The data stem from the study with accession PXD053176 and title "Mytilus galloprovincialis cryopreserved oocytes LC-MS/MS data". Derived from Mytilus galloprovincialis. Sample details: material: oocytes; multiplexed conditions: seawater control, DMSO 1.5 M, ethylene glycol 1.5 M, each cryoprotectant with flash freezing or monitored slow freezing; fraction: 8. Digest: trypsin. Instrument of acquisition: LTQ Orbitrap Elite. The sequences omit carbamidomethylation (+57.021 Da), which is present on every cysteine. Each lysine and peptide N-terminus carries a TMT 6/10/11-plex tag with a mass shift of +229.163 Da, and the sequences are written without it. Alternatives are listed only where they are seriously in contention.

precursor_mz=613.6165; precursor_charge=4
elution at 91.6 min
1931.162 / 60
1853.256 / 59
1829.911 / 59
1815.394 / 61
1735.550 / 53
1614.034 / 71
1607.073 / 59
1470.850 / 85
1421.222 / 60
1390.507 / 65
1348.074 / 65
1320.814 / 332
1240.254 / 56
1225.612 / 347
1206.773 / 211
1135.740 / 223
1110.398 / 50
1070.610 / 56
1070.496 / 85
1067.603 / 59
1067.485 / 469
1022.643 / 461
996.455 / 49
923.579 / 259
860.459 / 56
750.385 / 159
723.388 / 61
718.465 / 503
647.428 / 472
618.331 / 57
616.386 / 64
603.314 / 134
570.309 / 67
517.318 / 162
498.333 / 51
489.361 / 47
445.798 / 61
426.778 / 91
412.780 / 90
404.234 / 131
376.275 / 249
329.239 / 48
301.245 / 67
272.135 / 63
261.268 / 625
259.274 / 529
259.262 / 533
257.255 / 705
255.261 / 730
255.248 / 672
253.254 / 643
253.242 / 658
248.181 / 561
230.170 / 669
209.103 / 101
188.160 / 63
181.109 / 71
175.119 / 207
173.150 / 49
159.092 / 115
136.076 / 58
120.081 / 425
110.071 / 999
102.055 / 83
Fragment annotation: y1 +K = 376.275, y2 +L = 489.361, y4 +GT = 647.428, y5 +A = 718.465, b3 2+ +KQH = 426.778, b4 +A = 923.579, b5 +V = 1022.643, b6 +L = 1135.740, b7 +A = 1206.773, b8 +N = 1320.814, immonium E = 102.055, immonium H = 110.071, immonium F = 120.081, cleaved tag = 230.170
Peptide candidates:
  KQHAVLANFEHAGTLK	probable, 90%
  QKHAVLANFEHAGTLK	outside chance, 5%
These differ by one swap of neighbours.
Formula: C103[13C]12H186N27[15N]3O28 | Matched intensity: 35% | Bond coverage: 10 of 15 | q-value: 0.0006 | Precursor neutral mass: 2450.437 Da | Stretches of unproven order: K1-H3, F9-H11, G13-T14